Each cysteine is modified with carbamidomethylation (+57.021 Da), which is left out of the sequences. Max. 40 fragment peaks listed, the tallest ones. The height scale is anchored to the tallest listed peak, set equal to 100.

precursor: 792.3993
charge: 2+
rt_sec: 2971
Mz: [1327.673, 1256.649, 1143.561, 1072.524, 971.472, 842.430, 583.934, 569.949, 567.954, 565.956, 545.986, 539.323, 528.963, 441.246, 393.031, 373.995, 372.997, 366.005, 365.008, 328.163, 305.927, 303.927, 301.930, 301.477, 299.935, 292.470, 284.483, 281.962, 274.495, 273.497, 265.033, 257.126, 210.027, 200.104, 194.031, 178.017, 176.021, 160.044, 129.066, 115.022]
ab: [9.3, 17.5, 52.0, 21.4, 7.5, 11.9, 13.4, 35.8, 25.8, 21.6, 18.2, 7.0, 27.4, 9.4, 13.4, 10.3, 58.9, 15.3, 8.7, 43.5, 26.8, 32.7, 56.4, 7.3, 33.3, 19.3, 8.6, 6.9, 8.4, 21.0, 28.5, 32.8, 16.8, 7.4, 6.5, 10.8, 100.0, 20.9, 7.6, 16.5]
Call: GAQAIATESTDYTKK (0.99)
Chemical formula: C67H110N18O26
Observed mass: 1582.784 Da
Residues whose order the peaks leave open: G1-A2, S9-D11, Y12-K15
Assignments:
  539.32 y4
  842.43 y7
  971.47 y8
  1072.52 y9
  1143.56 y10
  1256.65 y11
  1327.67 y12
  129.07 b2
  257.13 b3
  328.16 b4
  441.25 b5

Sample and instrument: The digest was prepared with trypsin. Measurements were performed with Q Exactive as the instrument.